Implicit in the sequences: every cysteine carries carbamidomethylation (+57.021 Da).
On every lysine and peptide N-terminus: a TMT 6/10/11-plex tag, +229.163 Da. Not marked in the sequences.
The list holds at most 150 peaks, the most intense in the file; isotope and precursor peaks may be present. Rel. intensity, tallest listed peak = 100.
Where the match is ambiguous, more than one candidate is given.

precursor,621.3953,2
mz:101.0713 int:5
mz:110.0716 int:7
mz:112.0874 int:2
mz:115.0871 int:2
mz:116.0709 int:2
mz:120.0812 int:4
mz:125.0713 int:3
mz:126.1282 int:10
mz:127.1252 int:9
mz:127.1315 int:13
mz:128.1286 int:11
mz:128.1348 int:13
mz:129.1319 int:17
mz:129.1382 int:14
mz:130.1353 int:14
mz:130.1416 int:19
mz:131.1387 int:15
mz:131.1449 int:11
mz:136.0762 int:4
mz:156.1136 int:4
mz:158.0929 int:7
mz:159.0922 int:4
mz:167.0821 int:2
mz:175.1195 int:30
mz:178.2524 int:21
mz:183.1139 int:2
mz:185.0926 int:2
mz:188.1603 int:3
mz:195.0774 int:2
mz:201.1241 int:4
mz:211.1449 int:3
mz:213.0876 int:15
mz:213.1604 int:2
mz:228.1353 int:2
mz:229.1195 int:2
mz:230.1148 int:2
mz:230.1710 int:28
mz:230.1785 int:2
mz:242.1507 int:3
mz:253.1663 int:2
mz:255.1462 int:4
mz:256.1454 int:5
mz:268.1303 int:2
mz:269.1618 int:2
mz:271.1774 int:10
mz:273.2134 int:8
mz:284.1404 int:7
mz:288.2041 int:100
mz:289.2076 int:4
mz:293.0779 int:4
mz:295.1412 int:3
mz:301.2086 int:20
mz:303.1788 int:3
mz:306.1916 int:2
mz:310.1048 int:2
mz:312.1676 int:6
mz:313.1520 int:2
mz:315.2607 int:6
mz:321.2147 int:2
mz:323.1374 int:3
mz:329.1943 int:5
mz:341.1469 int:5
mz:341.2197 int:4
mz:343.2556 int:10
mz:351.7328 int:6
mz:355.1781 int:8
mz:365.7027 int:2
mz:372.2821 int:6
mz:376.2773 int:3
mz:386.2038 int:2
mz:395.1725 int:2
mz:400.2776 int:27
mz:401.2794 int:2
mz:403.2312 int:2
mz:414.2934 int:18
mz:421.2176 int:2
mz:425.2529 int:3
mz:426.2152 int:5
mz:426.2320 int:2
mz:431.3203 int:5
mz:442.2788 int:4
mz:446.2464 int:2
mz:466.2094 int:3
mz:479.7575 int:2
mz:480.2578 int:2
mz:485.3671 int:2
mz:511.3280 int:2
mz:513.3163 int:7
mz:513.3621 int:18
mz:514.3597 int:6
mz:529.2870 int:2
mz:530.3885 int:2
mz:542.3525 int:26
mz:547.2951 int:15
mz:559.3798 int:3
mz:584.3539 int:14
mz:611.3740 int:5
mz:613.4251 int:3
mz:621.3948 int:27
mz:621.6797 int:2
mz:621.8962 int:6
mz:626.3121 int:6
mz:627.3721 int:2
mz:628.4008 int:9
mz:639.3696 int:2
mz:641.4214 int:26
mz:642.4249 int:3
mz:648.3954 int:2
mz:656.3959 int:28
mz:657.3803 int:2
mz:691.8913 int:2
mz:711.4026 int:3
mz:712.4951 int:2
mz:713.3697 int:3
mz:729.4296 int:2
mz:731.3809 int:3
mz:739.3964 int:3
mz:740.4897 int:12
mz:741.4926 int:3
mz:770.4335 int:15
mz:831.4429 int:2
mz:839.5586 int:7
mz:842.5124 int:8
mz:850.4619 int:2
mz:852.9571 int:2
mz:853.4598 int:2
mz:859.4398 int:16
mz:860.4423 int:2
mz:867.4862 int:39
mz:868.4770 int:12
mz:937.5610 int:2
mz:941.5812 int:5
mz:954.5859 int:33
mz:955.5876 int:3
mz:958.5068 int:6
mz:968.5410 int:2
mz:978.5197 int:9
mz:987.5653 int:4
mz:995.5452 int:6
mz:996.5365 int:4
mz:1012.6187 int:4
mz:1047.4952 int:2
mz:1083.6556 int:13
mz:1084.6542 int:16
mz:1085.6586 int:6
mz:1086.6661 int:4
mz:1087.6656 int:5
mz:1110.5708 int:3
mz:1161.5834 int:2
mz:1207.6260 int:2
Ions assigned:
175.12 y1
288.20 y2
403.23 y3
729.43 y6
842.51 y7
941.58 y8
301.21 b1
400.28 b2
513.36 b3
641.42 b4
740.49 b5
839.56 b6
954.59 b7
158.09 y1-NH3
271.18 y2-NH3
386.20 y3-NH3
937.56 b7-NH3
273.21 a1
372.28 a2
485.37 a3
613.43 a4
712.50 a5
621.39 precursor^2+
341.22 internal VIQ
101.07 immonium Q
112.09 immonium R-NH3
230.17 cleaved tag
126.13 tag reporter
127.13 tag reporter
127.13 tag reporter
128.13 tag reporter
128.13 tag reporter
129.13 tag reporter
129.14 tag reporter
130.14 tag reporter
130.14 tag reporter
131.14 tag reporter
131.14 tag reporter
289.21 y2 13C
401.28 b2 13C
621.90 precursor^2+ 13C
642.42 b4 13C
741.49 b5 13C
955.59 b7 13C
Candidate sequences:
1) AVIQVVDIR (0.99)
Chemical formula: C53[13C]4H101N14[15N]O15
Backbone bonds with an ion: 8 of 8
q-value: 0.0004
Organism: Desulfitobacterium hafniense
Neutral mass: 1240.776 Da

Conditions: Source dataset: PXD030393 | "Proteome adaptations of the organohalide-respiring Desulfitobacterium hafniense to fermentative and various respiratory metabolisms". The analysed material came from Desulfitobacterium hafniense DCB-2. Sample conditions: strain: DCB-2; material: cells; extract: OFF-Gel peptide fraction; fraction: 04. The enzyme used for digestion was trypsin. MS instrument: Orbitrap Fusion Lumos | fragmentation: HCD.